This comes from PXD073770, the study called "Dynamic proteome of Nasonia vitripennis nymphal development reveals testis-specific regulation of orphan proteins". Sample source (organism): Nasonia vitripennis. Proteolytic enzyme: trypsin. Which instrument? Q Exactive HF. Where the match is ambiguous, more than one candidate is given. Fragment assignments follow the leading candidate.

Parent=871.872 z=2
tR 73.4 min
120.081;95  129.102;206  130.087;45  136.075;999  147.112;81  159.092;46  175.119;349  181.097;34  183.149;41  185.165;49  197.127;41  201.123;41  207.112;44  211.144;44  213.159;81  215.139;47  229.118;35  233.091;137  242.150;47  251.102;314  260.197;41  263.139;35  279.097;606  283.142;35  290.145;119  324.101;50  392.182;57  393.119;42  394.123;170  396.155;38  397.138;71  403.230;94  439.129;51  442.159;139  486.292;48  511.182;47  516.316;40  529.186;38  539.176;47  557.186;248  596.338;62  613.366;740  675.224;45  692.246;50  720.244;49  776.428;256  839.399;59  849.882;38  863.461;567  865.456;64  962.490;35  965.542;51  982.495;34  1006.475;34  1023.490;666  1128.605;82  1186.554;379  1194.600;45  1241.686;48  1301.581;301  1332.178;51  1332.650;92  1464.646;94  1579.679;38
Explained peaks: immonium Y at 136.075, y_1 at 175.119, PL-28 internal at 183.149, LD-28 internal at 201.123, PL internal at 211.144, LD internal at 229.118, a_2 at 251.102, b_2 at 279.097, y_2 at 290.145, YC(+57.02) internal at 324.101, DYD internal at 394.123, y_3 at 403.230, DYC(+57.02) internal at 439.129, b_3 at 442.159, y_4 at 516.316, b_4-18 at 539.176, b_4 at 557.186, y_5-17 at 596.338, y_5 at 613.366, b_5 at 720.244, y_6 at 776.428, y_7 at 863.461, y_8 at 1023.490, y_9 at 1186.554, y_10 at 1301.581, y_11 at 1464.646, y_12 at 1579.679
Match: YDYDYC(+57.02)SYPLLDR
Confidence: high, 99%
Competing matches: none close
Formula: C79H107N17O26S | Matched intensity: 75% | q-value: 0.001 | Source protein: Neurexin-4 (A0A7M7Q7P0) | Protein positions: 26-38 | Organism: Nasonia vitripennis | Measured neutral mass: 1741.729 Da | Cleavage: one end was not made by the enzyme | Residues the ladder does not order: none